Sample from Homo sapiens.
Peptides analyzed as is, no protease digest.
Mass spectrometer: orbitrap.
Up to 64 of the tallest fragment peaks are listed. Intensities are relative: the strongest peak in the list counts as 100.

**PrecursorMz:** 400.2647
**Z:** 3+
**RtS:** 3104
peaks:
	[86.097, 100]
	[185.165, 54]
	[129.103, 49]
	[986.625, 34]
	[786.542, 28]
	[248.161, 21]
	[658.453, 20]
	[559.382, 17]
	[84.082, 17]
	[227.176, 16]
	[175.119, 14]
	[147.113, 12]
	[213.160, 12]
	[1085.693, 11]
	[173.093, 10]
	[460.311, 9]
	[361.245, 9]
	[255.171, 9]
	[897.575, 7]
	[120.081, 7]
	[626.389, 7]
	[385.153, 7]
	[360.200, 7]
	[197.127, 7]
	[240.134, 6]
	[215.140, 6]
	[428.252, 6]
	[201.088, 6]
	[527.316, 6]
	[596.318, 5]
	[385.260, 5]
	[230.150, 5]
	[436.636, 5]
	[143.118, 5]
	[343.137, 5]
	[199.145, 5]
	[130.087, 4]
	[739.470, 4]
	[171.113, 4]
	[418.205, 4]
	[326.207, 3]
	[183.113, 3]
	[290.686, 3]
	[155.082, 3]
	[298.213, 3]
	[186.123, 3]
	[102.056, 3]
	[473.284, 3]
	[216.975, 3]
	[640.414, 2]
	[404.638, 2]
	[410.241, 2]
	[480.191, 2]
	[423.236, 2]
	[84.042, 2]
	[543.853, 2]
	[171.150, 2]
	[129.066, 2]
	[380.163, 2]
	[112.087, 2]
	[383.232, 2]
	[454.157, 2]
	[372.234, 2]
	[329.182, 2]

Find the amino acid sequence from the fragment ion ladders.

The precursor m/z of 400.2647 at charge 3+ translates to a neutral mass of 1197.772 Da.

Beginning at water plus a proton (19.018), read the y ions from the C-terminus:
y1 147.113: +128.095 = K
y2 248.161: +101.048 = T
y3 361.245: +113.084 = L/I
y4 460.311: +99.066 = V
y5 559.382: +99.071 = V
y6 658.453: +99.071 = V
y7 786.542: +128.089 = K
y9 986.625: +200.083 = a gap, perhaps A + E
y10 1085.693: +99.068 = V
MH+ - last y ion: 113.09 = L/I

Take a proton (1.007) as the start and read the b series from the N-terminus:
b2 213.160: +212.153 = a gap, perhaps L/I + V
b? 739.470: +526.310 = a gap that this step does not resolve

The steps fix LV{200.083}KVVVLTK, where a mass stands for residues that they leave open. L = Leu or Ile.

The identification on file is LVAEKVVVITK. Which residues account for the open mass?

AE weighs 200.080, for the gap of 200.083.
Total: 1197.770 Da calculated, 1197.772 Da from the precursor.

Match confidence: almost certain, 99%
Identified fragments:
84.08	Imm-K-NH3
86.10	Imm-L/I
102.06	Imm-E
129.10	y1-H2O
130.09	y1-NH3
143.12	int. VA-CO
147.11	y1
171.11	int. VA
171.15	int. VV-CO
173.09	int. AE-CO
185.17	a2
197.13	int. IT-H2O
199.15	int. VV
201.09	int. AE
213.16	b2
215.14	int. IT
230.15	y2-H2O
248.16	y2
298.21	int. VVV
329.18	int. AEK
361.25	y3
385.26	y7-NH3(2+)
428.25	int. VAEK
460.31	y4
559.38	y5
658.45	y6
739.47	b7
786.54	y7
897.58	y8-H2O
986.63	y9
1085.69	y10